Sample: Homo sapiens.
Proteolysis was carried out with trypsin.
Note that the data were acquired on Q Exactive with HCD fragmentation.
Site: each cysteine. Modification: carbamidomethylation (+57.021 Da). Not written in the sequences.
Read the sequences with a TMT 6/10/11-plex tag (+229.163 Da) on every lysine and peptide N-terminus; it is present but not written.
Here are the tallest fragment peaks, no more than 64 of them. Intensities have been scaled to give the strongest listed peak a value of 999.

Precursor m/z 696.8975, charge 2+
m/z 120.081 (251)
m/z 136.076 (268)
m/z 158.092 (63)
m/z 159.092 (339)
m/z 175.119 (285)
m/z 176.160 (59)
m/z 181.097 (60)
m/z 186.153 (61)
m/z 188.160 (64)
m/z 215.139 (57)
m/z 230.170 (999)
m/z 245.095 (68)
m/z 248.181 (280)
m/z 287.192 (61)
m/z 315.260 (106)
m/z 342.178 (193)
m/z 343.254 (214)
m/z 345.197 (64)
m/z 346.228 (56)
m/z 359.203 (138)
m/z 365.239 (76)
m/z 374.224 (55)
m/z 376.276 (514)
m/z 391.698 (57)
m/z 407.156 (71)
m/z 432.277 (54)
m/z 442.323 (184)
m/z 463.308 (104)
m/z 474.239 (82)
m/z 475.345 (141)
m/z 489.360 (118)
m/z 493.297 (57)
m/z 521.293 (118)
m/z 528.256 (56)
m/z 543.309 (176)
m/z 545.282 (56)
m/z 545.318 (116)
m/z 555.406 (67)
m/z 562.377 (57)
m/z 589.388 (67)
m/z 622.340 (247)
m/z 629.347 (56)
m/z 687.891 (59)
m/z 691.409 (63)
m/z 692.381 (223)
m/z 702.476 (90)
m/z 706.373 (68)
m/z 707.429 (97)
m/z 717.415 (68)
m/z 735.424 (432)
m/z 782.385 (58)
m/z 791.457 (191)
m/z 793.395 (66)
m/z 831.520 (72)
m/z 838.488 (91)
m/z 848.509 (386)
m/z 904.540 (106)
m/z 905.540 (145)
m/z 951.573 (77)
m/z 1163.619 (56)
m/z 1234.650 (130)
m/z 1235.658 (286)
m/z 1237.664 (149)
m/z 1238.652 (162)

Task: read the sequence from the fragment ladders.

With m/z 696.8975 and charge 2+, the precursor has a neutral mass of 1391.780 Da.

We read the y series from the C-terminus, starting from water plus a proton (19.018):
y1 175.119: +156.101 = R
y3 359.203: +184.084 = a mass that would fit P + S
y4 545.282: +186.079 = W
Remainder from the last y ion to MH+: 847.51 = a stretch of undetermined residues

b ladder, read from the N-terminal end, beginning with a proton (1.007):
b1 287.192: +286.185 = G with the terminal +229.16
b2 374.224: +87.032 = S
b3 521.293: +147.069 = F
b4 622.340: +101.047 = T
b5 735.424: +113.084 = L/I
b6 848.509: +113.085 = L/I

Partial sequence: GSFTLLW{184.084}R. Read L as L or I.

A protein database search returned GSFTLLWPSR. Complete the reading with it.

Gap 184.084 -> PS (184.085)
Whole peptide: calculated 1391.776 Da, measured 1391.780.

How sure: 0.99
Peaks accounted for: {"immonium F": 120.081, "y1-NH3": 158.092, "immonium W": 159.092, "y1": 175.119, "intact tag": 230.170, "b1": 287.192, "y3-NH3": 342.178, "a2": 346.228, "y3": 359.203, "b2": 374.224, "a3": 493.297, "b3": 521.293, "y4-NH3": 528.256, "y4": 545.282, "b4": 622.340, "precursor-H2O 2+": 687.891, "a5": 707.429, "b5-H2O": 717.415, "b5": 735.424, "b6": 848.509}